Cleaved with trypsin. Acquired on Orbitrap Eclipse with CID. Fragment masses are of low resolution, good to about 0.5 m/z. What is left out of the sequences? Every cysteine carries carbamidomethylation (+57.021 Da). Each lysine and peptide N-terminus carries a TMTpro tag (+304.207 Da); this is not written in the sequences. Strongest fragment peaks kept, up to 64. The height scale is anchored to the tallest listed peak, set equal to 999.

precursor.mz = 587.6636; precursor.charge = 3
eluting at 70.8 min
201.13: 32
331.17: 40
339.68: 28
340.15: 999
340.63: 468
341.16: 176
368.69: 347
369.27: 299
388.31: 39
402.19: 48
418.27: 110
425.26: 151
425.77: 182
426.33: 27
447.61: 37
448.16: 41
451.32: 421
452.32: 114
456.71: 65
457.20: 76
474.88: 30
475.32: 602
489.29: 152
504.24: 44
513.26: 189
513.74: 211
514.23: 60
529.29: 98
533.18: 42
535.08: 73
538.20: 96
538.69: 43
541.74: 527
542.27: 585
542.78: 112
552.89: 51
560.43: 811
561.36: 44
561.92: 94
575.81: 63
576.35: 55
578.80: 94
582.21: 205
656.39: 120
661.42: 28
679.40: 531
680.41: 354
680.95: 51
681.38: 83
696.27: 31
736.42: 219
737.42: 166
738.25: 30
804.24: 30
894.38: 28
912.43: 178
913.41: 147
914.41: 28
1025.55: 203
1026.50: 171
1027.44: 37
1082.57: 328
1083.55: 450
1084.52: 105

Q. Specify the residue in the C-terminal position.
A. Lysine (K)

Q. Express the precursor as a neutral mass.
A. It is 1759.969 Da, since (m/z − 1.00728) × 3 gives that value.

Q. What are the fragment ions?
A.
y1: 451.32
y3: 679.40
y3^2: 340.15
y4: 736.42
y4^2: 368.69
y5^2: 425.26
b3: 696.27
b5: 912.43
b5^2: 456.71
b6: 1025.55
b6^2: 513.74
b7: 1082.57
b7^2: 542.27
y3-18: 661.42
b6-18^2: 504.24
y1 isotope: 452.32

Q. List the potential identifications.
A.
- VYESELGPMK (very strong, 99%)